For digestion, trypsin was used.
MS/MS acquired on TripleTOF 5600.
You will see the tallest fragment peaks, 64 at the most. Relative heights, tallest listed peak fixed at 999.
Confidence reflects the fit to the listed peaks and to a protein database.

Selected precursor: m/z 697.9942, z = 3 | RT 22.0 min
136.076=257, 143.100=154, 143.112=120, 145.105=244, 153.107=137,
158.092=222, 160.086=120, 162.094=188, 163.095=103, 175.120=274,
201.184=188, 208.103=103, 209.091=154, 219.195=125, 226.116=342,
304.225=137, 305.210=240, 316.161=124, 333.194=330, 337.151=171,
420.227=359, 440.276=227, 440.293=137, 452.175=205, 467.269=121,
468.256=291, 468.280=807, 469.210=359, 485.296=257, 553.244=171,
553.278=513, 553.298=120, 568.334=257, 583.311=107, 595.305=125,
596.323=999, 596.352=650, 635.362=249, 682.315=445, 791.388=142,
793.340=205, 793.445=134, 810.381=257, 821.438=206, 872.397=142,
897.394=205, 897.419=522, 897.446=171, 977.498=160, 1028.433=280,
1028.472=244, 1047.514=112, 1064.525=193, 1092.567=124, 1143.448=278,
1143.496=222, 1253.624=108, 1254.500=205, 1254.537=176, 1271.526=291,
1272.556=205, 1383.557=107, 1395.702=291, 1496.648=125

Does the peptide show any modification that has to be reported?
Yes. Modification entry: an iTRAQ 8-plex tag on the N-terminus.

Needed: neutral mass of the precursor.
Result 2090.961 Da; calc: (m/z − 1.00728) × 3.

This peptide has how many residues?
The peptide is 15 residues long.

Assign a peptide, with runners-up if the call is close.
1. (itraq8)-YQPQQDMSQEGYGTR - secure

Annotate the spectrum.
| m/z | ion |
|---|---|
| 596.323 | b2 |
| 468.280 | b1 |
| 553.278 | y5 |
| 682.315 | y6 |
| 333.194 | y3 |
| 1271.526 | y11 |
| 1028.433 | y9 |
| 175.120 | y1 |
| 136.076 | Y immonium |
| 810.381 | y7 |
| 568.334 | a2 |
| 440.276 | a1 |
| 158.092 | y1-NH3 |
| 1143.496 | y10 |
| 821.438 | b4 |
| 793.340 | y7-NH3 |
| 897.394 | y8 |
| 1254.500 | y11-NH3 |
| 1064.525 | b6 |
| 1496.648 | y13 |
| 316.161 | y3-NH3 |
| 1047.514 | b6-NH3 |

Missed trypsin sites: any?
The peptide contains none.

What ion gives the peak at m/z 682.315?
You are looking at y6 at m/z 682.315, which corresponds to the last 6 residues (EGYGTR), charge 1+.

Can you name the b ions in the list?
b1, b2, b4 and b6.

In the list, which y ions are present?
y1, y3, y5, y6, y7, y8, y9, y10, y11 and y13.